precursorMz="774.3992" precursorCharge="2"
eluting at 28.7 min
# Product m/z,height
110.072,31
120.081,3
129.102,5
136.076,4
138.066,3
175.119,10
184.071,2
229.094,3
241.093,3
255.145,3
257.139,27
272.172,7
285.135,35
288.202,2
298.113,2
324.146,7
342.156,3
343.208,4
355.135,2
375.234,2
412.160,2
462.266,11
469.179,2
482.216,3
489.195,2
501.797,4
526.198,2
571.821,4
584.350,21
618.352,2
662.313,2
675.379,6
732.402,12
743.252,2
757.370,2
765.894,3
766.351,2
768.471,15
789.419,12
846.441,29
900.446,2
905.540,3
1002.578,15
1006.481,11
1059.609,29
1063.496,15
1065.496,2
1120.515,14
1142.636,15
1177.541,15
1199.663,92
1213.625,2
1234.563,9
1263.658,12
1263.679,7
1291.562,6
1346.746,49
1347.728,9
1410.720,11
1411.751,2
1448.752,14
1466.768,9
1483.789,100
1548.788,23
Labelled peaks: y1 = 175.119 | y2 = 272.172 | y3 = 343.208 | y5 = 584.350 | y6 = 768.471 | y7 = 905.540 | y8 = 1002.578 | y8^2 = 501.797 | y9 = 1059.609 | y11 = 1263.658 | y12 = 1410.720 | b2 = 285.135 | b3 = 342.156 | b4 = 489.195 | y2-NH3 = 255.145 | y10-CH4SO = 1142.636 | y11-CH4SO = 1199.663 | b3-H2O = 324.146 | b5-CH4SO = 482.216 | b8-CH4SO = 900.446 | a2 = 257.139 | parent-NH3^2 = 765.894 | immonium H = 110.072 | immonium F = 120.081
Call: HFGM(ox)GPHK(prop)GK(prop)APR - 0.90
Chemical formula: C69H106N22O17S; Mass error: +0.7 ppm; Intensity explained: 47%; Protein: Large ribosomal subunit protein eL18B (RPL18B, P0CX50); Location: 152-164; Species: Saccharomyces cerevisiae

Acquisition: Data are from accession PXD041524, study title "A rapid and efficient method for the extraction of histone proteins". Sample from Saccharomyces cerevisiae. Cleaved with trypsin. Instrument used: Q Exactive HF.